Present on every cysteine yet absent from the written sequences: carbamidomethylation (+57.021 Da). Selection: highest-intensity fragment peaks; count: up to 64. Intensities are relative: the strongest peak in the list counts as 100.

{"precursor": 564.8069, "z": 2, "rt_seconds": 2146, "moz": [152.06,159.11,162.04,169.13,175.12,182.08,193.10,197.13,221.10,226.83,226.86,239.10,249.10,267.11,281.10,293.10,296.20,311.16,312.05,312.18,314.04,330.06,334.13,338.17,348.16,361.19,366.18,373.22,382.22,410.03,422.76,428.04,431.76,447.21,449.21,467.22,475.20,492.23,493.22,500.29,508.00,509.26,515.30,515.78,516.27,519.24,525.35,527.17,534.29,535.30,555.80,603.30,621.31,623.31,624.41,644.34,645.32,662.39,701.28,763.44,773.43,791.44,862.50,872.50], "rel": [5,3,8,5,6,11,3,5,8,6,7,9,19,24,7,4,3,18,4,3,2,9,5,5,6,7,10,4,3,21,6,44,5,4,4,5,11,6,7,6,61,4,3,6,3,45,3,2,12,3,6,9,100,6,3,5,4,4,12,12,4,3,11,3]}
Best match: EHVTKPVVGY, very strong, 99%
Modified residues: none; Molecular formula: C52H81N13O15; Protein match: Succinate--CoA ligase [ADP-forming] subunit alpha (sucD, P0AGF1); Taxon: Escherichia coli; Precursor neutral mass: 1127.599 Da; Order taken from the database: P6-V7
Assignments: b2 267.11, b2-H2O 249.10, y7 763.44, y5 534.29, y8 862.50, y1 182.08, b3 366.18, y2 239.10, prec-H2O++ 555.80, y9++ 500.29, y8-H2O++ 422.76, b3-H2O 348.16, b4 467.22, y8++ 431.76, y3 338.17, y6 662.39, b4-H2O 449.21, b7-H2O 773.43, int(PVV) 296.20, b7 791.44, y7++ 382.22, b8-H2O 872.50

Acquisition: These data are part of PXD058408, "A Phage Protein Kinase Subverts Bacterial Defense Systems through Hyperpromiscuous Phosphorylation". The sample derives from Escherichia coli. Conditions of this sample: material: cells. Cleaved with trypsin. Fragmentation by HCD.